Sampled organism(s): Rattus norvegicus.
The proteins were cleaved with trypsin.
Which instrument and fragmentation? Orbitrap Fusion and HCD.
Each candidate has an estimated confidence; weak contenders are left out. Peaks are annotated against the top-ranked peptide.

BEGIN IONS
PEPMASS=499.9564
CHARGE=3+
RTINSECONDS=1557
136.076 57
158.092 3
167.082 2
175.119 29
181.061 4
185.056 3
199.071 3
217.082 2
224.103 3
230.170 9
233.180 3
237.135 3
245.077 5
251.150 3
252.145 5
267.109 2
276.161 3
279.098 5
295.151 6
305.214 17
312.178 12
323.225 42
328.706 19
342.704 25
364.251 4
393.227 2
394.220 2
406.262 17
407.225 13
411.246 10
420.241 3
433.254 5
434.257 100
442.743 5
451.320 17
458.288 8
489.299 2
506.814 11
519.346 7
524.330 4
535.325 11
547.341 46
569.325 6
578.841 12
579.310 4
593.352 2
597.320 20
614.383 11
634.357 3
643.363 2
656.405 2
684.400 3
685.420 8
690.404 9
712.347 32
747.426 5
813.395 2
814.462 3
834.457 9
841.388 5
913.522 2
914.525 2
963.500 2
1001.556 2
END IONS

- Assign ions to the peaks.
  434.26 b1 | 136.08 imm. Y | 547.34 b2 | 342.70 b3²⁺ | 305.21 cleaved tag | 406.26 a1 | 451.32 y1 | 407.23 b4²⁺ | 614.38 y2 | 685.42 y3 | 519.35 a2 | 442.74 b5²⁺ | 814.46 y4 | 684.40 b3 | 251.15 LH internal | 267.11 HE internal | 656.41 a3

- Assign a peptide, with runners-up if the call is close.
  (+304.21)-ELHEAYK(+304.21) [firm, 98%]